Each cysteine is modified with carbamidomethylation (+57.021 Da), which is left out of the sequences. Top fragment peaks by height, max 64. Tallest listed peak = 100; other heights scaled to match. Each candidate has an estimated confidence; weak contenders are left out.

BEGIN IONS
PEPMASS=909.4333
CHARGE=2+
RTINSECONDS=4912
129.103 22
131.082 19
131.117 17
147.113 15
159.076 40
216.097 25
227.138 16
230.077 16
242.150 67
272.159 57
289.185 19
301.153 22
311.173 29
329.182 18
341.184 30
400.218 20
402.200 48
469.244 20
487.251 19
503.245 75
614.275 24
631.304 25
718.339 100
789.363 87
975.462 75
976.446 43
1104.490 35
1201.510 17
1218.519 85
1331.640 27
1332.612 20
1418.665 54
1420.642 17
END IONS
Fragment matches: 147.113 -> y1 +K, 301.153 -> y3 +D(-h2o)G, 402.200 -> y4 +T, 503.245 -> y5 +T, 631.304 -> y6 +Q, 718.339 -> y7 +S, 789.363 -> y8 +A, 975.462 -> y9 +W, 1104.490 -> y10 +E, 1218.519 -> y11 +N, 1331.640 -> y12 +I, 1418.665 -> y13 +S, 159.076 -> b2 +SA, 272.159 -> b3 +L, 400.218 -> b4 +Q, 487.251 -> b5 +S, 129.103 -> y1-H2O, 614.275 -> y6-NH3, 1201.510 -> y11-NH3, 469.244 -> b5-H2O, 131.082 -> a2, 216.097 -> int(QS), 242.150 -> int(LQ), 311.173 -> int(LQS-H2O), 329.182 -> int(LQS)
Candidate: SALQSINEWASQTTD(-h2o)GK [85%] or something else [15%]
Molecular formula: C77H120N22O29
Theoretical neutral mass: 1816.8592 Da
Mass error: -3.9 ppm
Protein: Serpin H1 (Serpinh1, P29457)
Protein positions: 167-183
Species: Rattus norvegicus
Measured neutral mass: 1816.852 Da
Residues the ladder does not order: S1-A2, D15-G16

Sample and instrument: Species sampled: Rattus norvegicus. The sample: material: neonatal cardiomyocyte and sympathetic neuron co-culture cells; treatment: co-culture with sympathetic stellate neurons. The protease here was trypsin. Data were collected on Q Exactive.